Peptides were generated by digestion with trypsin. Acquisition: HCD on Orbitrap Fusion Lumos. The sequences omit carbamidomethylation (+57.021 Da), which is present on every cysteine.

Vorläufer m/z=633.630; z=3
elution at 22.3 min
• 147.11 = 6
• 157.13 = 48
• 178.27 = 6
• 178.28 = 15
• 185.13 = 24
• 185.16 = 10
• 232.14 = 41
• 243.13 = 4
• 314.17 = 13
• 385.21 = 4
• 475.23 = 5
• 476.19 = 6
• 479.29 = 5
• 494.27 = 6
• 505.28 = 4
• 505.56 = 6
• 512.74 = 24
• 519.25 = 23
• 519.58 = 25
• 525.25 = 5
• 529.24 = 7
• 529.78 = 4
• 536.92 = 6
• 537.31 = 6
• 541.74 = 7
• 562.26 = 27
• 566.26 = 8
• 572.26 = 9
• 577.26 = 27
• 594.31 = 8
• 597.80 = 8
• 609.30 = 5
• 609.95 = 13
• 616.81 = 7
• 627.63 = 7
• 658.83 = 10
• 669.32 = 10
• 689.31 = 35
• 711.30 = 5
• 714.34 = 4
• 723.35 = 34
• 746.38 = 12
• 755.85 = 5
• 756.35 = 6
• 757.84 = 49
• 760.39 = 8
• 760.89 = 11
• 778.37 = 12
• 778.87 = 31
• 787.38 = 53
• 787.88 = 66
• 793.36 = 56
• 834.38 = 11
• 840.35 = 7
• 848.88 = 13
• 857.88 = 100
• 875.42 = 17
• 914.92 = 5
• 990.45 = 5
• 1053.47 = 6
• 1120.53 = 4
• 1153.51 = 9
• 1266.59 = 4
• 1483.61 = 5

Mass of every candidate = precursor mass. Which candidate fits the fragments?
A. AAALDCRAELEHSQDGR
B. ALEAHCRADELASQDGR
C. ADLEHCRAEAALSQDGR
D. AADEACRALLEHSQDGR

It's B: ALEAHCRADELASQDGR.

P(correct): 0.99
Fragment annotation:
ion	m/z
a2	157.13
b2	185.13
y2	232.14
internal-LE	243.13
b3	314.17
b4	385.21
y4	475.23
b9++	512.74
y14+++	529.24
y5	562.26
y15+++	572.26
b10++	577.26
y11++	609.30
y16+++	609.95
prec-H2O+++	627.63
b12++	669.32
y12++	689.31
y7	746.38
y13++	757.84
y14++	793.36
b15++	834.38
y15-H2O++	848.88
y15++	857.88
y8	875.42
y9	990.45
b10	1153.51
b11	1266.59